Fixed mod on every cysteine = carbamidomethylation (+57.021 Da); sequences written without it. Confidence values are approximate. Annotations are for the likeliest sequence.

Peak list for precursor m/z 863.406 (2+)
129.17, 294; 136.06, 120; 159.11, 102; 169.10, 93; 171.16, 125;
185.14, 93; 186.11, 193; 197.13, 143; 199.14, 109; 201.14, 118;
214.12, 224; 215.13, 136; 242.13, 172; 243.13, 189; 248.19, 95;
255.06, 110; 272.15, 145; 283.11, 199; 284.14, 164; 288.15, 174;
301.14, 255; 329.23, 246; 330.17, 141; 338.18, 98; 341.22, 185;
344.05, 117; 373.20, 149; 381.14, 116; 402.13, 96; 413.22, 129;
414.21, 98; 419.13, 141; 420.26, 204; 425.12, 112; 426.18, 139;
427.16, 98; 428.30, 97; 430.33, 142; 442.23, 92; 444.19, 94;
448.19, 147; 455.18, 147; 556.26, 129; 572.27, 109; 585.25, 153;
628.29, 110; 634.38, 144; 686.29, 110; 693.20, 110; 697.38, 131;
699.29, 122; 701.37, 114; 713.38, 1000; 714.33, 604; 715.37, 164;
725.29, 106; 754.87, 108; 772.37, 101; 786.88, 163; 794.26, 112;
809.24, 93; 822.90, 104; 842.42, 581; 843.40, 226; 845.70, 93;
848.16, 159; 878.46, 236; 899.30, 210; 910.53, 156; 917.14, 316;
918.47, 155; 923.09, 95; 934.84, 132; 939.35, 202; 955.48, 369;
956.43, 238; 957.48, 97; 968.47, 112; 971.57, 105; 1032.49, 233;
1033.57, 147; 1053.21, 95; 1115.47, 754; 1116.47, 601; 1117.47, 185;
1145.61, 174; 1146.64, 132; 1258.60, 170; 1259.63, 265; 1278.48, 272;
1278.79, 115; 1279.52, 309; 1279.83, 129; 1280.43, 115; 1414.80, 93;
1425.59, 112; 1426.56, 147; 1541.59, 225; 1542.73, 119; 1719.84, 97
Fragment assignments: 272.15 y2+, 329.23 y3+, 713.38 y6+, 842.42 y7+, 955.48 y8+, 1115.47 y9+, 1425.59 y11+, 186.11 b2+, 301.14 b3+, 448.19 b4+, 413.22 y4-NH3+, 169.10 b2-NH3+, 283.11 b3-H2O+, 1279.52 b10-NH3+, 420.26 a4+, 430.33 y4+ or b4-H2O+, 1278.48 y10+ or b10-H2O+, 136.06 Y immonium, 159.11 W immonium, 714.33 y6+ M+1, 843.40 y7+ M+1, 956.43 y8+ M+1, 1116.47 y9+ M+1
Proposed sequence: GKDFYCLEPWTGPR (0.99)
Mods: only the fixed ones; Formula: C79H112N20O22S; Monoisotopic mass: 1724.7981 Da; Matched intensity: 40%

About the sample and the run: The sample was sourced from Trichodesmium erythraeum IMS101. Sample conditions: strain: IMS101. The peptides come from proteins digested with trypsin. Instrument = Orbitrap Fusion. Low-resolution MS/MS; allow 0.5 m/z on fragment masses.